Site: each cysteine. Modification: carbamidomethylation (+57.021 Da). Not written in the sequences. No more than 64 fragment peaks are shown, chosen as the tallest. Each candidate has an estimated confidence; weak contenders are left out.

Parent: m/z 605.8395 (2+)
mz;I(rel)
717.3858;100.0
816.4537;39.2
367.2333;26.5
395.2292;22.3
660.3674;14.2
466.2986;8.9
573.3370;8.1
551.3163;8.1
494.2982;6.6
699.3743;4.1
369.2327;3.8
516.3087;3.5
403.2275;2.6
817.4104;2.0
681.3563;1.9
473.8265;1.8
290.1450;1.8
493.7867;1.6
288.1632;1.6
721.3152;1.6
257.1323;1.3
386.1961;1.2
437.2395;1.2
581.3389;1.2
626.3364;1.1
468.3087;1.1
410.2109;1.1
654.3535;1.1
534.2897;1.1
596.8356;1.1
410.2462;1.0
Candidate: [Glu->pyro-Glu]-EIGLVGSGLLDR
Assignment confidence: likely, 75%
Lower-ranked matches: none of these, long shot, 25%
Neutral mass: 1209.664 Da
Fragment ions:
- 290.15: y2
- 367.23: a4
- 386.20: y3-NH3
- 395.23: b4
- 403.23: y3
- 466.30: a5
- 493.79: y10++
- 494.30: b5
- 516.31: y4
- 551.32: b6
- 573.34: y5
- 596.84: precursor-H2O++
- 660.37: y6
- 699.37: y7-H2O
- 717.39: y7
- 816.45: y8

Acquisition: Species of origin: Akkermansia muciniphila ATCC BAA-835. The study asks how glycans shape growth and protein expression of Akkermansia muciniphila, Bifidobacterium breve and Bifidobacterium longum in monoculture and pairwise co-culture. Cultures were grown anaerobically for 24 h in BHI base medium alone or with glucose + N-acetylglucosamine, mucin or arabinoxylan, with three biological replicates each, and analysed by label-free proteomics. Conditions of this sample: strain: ATCC BAA-835; treatment: monoculture; medium: BHI base medium; material: cell pellet; time: 24 h. The digest was prepared with trypsin. Note that the instrument was timsTOF Pro.